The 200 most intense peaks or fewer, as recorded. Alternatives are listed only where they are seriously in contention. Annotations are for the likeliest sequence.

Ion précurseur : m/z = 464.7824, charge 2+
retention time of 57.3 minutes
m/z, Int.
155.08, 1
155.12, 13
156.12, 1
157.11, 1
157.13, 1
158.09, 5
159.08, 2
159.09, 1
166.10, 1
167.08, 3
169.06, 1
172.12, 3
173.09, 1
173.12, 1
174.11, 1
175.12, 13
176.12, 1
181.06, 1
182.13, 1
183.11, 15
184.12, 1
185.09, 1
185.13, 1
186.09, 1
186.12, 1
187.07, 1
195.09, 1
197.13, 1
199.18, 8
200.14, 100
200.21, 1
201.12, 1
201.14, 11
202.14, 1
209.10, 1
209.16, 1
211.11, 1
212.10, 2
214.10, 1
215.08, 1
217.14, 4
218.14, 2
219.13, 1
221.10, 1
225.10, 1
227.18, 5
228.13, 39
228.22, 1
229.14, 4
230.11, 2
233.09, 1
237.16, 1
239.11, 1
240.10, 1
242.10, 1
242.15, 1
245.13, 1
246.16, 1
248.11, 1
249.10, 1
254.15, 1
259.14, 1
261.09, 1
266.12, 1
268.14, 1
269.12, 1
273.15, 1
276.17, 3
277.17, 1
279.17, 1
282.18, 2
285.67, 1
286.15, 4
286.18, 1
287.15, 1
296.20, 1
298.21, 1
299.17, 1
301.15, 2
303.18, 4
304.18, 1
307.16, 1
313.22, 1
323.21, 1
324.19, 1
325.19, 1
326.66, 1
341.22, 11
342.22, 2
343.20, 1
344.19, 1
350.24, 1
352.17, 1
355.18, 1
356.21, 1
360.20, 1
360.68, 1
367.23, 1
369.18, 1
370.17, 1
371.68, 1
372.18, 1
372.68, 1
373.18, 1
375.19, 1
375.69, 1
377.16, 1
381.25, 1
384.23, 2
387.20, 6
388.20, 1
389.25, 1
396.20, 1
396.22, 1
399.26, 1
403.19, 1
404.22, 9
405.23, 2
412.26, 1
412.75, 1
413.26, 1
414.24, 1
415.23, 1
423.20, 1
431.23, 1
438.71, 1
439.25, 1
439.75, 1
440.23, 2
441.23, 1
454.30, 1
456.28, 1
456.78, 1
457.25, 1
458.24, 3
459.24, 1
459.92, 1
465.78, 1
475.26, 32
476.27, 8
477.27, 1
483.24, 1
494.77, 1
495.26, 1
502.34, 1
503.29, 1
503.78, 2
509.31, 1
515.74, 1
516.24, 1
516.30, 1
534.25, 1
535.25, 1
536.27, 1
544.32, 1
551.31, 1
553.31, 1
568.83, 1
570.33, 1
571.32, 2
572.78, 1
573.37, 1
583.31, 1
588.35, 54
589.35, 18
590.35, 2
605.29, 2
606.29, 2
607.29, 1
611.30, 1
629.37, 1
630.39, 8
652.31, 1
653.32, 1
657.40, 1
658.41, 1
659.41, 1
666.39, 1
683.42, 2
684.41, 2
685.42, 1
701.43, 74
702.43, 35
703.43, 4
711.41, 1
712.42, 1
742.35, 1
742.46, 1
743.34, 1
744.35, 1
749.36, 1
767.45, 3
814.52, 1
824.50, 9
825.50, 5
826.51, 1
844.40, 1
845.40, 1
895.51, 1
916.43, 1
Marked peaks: 175.12 [y1] | 246.16 [y2] | 303.18 [y3] | 404.22 [y4] | 475.26 [y5] | 588.35 [y6] | 701.43 [y7] | 814.52 [y8] | 228.13 [b2] | 341.22 [b3] | 157.11 [y1-18] | 158.09 [y1-17] | 286.15 [y3-17] | 387.20 [y4-17] | 457.25 [y5-18] | 458.24 [y5-17] | 570.33 [y6-18] | 571.32 [y6-17] | 285.67 [y6-18(2+)] | 684.41 [y7-17] | 211.11 [b2-17] | 323.21 [b3-18] | 324.19 [b3-17] | 200.14 [a2] | 313.22 [a3] | 155.08 [internal AT-18] | 157.13 [internal LA-28] | 159.08 [internal TG] | 173.09 [internal AT] | 185.13 [internal LA] | 199.18 [internal II-28] | 212.10 [internal ATG-18] | 227.18 [internal II] | 230.11 [internal ATG] | 286.18 [internal LAT] | 298.21 [internal ILA] | 301.15 [internal ATGA] | 399.26 [internal ILAT] | 176.12 [y1 13C] | 201.14 [a2 13C] | 202.14 [a2 13C2] | 229.14 [b2 13C] | 287.15 [y3-17 13C] | 304.18 [y3 13C] | 342.22 [b3 13C] | 388.20 [y4-17 13C] | 405.23 [y4 13C] | 459.24 [y5-17 13C] | 476.27 [y5 13C] | 477.27 [y5 13C2] | 589.35 [y6 13C] | 590.35 [y6 13C2] | 685.42 [y7-17 13C] | 702.43 [y7 13C] | 703.43 [y7 13C2]
Assignment: NIILATGAR
Match probability: 99%
Modified residues: none | Elemental formula: C40H73N13O12 | Intensity explained: 74% | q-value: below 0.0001 | Measured neutral mass: 927.550 Da | Stretches of unproven order: none
Probably mixed in: ANLLNVQR/2 at m/z 464.27, with 186.09 [b2] | 299.17 [b3] | 412.26 [b4] | 629.37 [y5] | 742.46 [y6]

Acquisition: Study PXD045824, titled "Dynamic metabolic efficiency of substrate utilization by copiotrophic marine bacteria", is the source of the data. The study covers Alteromonas macleodii and Ruegeria pomeroyi DSS-3. Recorded for this sample: strain: DSS-3; material: cells; medium: glucose + acetate. The enzyme used for digestion was trypsin. The peptides were measured on Orbitrap Fusion.